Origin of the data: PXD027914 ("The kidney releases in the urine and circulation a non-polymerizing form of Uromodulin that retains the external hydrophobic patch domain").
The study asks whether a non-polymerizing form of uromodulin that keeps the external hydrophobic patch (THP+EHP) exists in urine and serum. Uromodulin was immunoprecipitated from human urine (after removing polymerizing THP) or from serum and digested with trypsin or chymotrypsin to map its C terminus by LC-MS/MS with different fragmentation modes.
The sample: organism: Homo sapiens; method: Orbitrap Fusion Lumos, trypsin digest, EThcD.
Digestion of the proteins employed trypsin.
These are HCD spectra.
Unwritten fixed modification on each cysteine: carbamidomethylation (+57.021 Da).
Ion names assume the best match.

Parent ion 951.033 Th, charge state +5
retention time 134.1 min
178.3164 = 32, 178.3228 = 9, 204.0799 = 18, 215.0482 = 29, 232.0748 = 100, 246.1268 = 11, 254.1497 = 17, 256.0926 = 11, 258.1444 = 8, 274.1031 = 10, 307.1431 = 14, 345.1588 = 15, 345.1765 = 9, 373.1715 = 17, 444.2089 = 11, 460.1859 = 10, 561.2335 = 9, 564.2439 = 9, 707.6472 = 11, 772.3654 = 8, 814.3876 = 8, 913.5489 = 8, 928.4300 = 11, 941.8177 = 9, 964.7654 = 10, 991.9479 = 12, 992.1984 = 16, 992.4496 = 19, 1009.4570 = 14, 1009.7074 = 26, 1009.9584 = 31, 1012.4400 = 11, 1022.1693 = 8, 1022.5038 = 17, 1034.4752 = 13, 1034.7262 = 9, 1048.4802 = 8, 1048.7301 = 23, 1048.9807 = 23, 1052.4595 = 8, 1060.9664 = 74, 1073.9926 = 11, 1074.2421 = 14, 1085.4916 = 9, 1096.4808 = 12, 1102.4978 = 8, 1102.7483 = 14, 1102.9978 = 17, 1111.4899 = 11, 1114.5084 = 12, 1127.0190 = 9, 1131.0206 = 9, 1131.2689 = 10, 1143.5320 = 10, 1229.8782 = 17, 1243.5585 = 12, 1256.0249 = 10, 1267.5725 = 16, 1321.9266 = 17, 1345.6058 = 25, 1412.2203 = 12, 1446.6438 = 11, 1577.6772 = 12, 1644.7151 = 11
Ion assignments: 204.0799 a_2; 232.0748 b_2; 256.0926 internal-DTG-H2O; 258.1444 internal-TGV; 274.1031 internal-DTG; 307.1431 y_2; 345.1588 b_3; 373.1715 internal-DTGV; 460.1859 b_4; 561.2335 b_5; 564.2439 y_4; 707.6472 y_16+++; 814.3876 y_6; 928.4300 y_7; 964.7654 y_23+++; 1012.4400 y_15++; 1052.4595 y_16-NH3++; 1060.9664 y_16++; 1096.4808 y_26+++; 1111.4899 y_17++; 1114.5084 y_8; 1229.8782 y_30+++; 1243.5585 y_9; 1256.0249 y_19++; 1267.5725 y_31+++; 1321.9266 y_32+++; 1345.6058 y_33+++; 1446.6438 y_23++; 1577.6772 y_12
ID: ACIDTGVAYLDTAIHEEPGKVCETPPWYGNYEWNHLQECK [confident]
Chemical formula: C210H304N54O67S3; Monoisotopic mass: 4750.1203 Da; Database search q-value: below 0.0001; Observed mass: 4750.129 Da; Order not fixed by the main ion series: A1-C2, G6-V7, D11-I14, H15-E17, P18-V21, C22-E23, P26-Y28, G29-Y31, H35-L36, Q37-E38, C39-K40